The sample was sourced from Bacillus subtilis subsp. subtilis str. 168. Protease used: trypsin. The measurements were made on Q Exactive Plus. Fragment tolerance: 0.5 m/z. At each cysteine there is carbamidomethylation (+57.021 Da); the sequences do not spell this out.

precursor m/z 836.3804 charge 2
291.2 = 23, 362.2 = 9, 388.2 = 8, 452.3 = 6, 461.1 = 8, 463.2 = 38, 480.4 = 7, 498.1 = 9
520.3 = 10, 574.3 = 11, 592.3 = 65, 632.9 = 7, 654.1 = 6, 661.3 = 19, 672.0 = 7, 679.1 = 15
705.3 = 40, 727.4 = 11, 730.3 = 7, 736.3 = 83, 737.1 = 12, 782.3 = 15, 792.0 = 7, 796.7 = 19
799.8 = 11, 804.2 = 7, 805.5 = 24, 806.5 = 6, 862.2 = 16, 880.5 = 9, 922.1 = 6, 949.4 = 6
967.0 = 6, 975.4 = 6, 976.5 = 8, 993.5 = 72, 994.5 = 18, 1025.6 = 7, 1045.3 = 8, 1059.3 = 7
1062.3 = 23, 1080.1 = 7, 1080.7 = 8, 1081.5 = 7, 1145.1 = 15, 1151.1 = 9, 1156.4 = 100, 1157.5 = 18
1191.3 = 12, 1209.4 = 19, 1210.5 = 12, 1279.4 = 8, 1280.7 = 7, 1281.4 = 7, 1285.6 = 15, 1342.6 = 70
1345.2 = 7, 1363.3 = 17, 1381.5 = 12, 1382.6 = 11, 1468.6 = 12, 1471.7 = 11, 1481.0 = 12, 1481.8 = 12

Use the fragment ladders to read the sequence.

Precursor m/z 836.3804 at 2+ works out to 1670.746 Da neutral mass.

For the y series, read from the C-terminus and start from water plus a proton (19.018):
y ion 291.2: +272.2 = a gap, not read here
y ion 362.2: +71.0 = A
y ion 463.2: +101.0 = T
y ion 592.3: +129.1 = E
y ion 705.3: +113.0 = L/I
y ion 993.5: +288.2 = possibly C(+57.02) + K/Q
y ion 1156.4: +162.9 = Y
y ion 1285.6: +129.2 = E
y ion 1342.6: +57.0 = G
y ion 1471.7: +129.1 = E
Going from the last y ion to the whole peptide (MH+): 200.1 = possibly A + E, or L/I + S, or T + V

In the b series, reading runs from the N-terminus and begins at a proton (1.007):
b ion 679.1: +678.1 = a gap, not read here
b ion 1080.7: +401.6 = a gap, not read here
b ion 1209.4: +128.7 = E
b ion 1381.5: +172.1 = possibly A + T, or D + G
b ion 1468.6: +87.1 = S
Last b ion to whole peptide (MH+, less water): 185.1 = possibly A + N, or G + K/Q

Result: [200.1]EGEY[288.2]LETAS[185.1], incomplete where a mass is shown. I and L are not distinguished.

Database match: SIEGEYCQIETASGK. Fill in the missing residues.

200.1 = SI (calculated 200.116)
288.2 = C[Carbamidomethyl]Q (calculated 288.089)
185.1 = GK (calculated 185.116)
Whole peptide: calculated 1670.746 Da, measured 1670.746.

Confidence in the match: high, 99%
Assigned peaks:
1156.4,y10
736.3,y13^2+
993.5,y9
1342.6,y12
592.3,y6
705.3,y7
463.2,y5
291.2,y3
1209.4,b10
661.3,b6-18
1157.5,y10 isotope
994.5,y9 isotope
1285.6,y11
679.1,b6
1210.5,b10 isotope
1468.6,b13
1381.5,b12
574.3,y6-18
1471.7,y13
727.4,y13-18^2+
1382.6,b12 isotope
498.1,b5-18
362.2,y4
1080.7,b9
976.5,y9-17
672.0,y12^2+
1081.5,b9 isotope
975.4,y9-18
949.4,b8-18